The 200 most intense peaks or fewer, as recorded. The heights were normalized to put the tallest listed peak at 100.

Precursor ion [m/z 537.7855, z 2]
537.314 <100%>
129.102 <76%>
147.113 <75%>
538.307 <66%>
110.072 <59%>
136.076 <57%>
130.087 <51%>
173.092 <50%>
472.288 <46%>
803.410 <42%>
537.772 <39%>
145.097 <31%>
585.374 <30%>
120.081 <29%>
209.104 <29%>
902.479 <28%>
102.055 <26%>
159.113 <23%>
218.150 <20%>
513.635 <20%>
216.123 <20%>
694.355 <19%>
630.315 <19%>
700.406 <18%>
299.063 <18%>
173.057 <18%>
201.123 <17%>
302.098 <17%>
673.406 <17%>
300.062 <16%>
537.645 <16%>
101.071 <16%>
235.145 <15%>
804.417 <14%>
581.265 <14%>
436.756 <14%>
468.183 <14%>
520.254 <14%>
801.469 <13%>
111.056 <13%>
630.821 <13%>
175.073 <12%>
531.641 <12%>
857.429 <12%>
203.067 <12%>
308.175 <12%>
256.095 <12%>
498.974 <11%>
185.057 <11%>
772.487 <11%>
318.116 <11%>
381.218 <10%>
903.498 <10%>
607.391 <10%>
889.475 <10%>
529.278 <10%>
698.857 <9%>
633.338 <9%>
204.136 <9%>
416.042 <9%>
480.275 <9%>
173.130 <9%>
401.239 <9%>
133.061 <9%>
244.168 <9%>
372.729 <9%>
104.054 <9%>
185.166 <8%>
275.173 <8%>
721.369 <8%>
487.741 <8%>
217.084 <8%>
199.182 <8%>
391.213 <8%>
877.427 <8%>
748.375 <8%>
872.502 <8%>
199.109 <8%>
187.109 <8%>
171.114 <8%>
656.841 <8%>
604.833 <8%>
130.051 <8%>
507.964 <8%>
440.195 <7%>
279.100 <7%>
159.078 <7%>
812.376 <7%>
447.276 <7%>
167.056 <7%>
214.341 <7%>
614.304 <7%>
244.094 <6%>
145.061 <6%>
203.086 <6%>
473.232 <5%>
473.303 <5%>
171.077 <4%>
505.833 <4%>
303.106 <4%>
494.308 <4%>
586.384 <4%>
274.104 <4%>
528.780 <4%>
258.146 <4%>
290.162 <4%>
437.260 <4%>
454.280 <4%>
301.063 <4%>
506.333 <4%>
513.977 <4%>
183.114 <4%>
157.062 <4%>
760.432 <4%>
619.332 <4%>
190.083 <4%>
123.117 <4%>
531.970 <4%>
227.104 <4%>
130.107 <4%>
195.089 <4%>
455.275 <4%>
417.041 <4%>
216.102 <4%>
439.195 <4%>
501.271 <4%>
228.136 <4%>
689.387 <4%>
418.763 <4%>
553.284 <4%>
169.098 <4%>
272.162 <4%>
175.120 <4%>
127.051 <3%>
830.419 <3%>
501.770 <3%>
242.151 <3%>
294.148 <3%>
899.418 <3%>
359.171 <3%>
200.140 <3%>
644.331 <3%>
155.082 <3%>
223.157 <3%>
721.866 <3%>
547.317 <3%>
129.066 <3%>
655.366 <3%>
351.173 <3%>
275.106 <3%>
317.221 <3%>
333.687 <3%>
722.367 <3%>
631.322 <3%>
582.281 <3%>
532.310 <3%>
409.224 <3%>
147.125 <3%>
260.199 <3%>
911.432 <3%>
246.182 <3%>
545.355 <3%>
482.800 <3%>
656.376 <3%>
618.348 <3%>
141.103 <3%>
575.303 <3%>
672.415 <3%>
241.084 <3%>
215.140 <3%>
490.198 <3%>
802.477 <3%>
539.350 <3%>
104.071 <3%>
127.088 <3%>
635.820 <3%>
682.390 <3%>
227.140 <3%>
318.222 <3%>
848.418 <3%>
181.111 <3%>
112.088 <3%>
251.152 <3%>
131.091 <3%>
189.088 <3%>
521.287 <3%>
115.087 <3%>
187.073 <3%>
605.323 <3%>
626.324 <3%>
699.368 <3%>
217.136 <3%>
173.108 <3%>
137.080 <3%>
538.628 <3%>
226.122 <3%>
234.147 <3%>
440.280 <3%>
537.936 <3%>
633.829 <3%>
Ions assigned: 147.11 (y1) | 218.15 (y2) | 381.22 (y3) | 494.31 (y4) | 607.39 (y5) | 372.73 (y6++) | 801.47 (y7) | 401.24 (y7++) | 872.50 (y8) | 436.76 (y8++) | 480.28 (y9++) | 203.07 (b2) | 274.10 (b3) | 468.18 (b5) | 581.27 (b6) | 694.36 (b7) | 857.43 (b8) | 129.10 (y1-H2O) | 130.09 (y1-NH3) | 200.14 (y2-H2O) | 201.12 (y2-NH3) | 185.06 (b2-H2O) | 256.10 (b3-H2O) | 175.07 (a2) | 440.20 (a5) | 528.78 (prec-H2O++) | 529.28 (prec-NH3++) | 308.18 (internal GHI) | 110.07 (H immonium) | 136.08 (Y immonium) | 130.11 (y1-H2O isotope) | 131.09 (y1-NH3 isotope) | 137.08 (Y immonium isotope) | 437.26 (y8++ isotope) | 802.48 (y7 isotope)
Peptide: DSAGHILYAK [secure]
Modifications: none
Molecular formula: C48H75N13O15
Share of listed intensity explained: 29%
Bonds covered: 9 of 9
Protein match: Transmembrane emp24 domain-containing protein 10 (Tmed10, Q9D1D4)
Residues: 78-87
Taxon: Mus musculus
Neutral mass: 1073.556 Da
Specificity: one end was not made by the enzyme
Residues whose order the peaks leave open: none

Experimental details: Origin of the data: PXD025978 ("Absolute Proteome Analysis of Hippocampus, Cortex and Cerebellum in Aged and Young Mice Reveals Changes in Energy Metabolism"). The analysed material came from Mus musculus. Recorded for this sample: strain: C57BL/10J; extract: SDS lysate, MED FASP LysC and trypsin digest. For digestion, trypsin was used. Instrument: Q Exactive HF, HCD.